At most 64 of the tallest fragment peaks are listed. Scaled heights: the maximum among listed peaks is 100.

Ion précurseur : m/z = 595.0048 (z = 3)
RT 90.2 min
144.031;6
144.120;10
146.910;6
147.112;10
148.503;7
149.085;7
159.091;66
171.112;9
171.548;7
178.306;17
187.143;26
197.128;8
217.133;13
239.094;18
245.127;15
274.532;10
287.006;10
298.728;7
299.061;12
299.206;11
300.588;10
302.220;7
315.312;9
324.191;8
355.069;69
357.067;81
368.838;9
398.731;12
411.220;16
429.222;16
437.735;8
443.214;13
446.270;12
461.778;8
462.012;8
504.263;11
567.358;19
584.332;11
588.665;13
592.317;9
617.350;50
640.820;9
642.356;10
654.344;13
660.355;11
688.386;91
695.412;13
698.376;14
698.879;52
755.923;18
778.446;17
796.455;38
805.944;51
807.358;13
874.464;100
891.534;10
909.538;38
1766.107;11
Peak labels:
147.112,y1 +K
504.263,y4 +EEV
617.350,y5 +L
688.386,y6 +A
874.464,y7 +W
437.735,y7 2+
171.112,b1 +[+57.0215]-I
299.206,b2 +K
796.455,b7
398.731,b7 2+
909.538,b8 +L
429.222,y7-NH3 2+
778.446,b7-H2O
891.534,b8-H2O
446.270,b8-H2O 2+
197.128,int(PV)
411.220,int(PVVD)
443.214,int(ALEE)
159.091,immonium W
Top candidate: [+57.0215]-IKPVVDSLWALEEVK (prob. 80%); or IK[+57.0215]PVVDSLWALEEVK (prob. 5%)
The peaks do not settle the modification site.
Species: Homo sapiens
Neutral mass: 1781.993 Da

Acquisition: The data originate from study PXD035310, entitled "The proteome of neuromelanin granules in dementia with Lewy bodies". Sample: Homo sapiens. Protease for the digest: trypsin. Instrument: Orbitrap Fusion Lumos (fragmentation by HCD).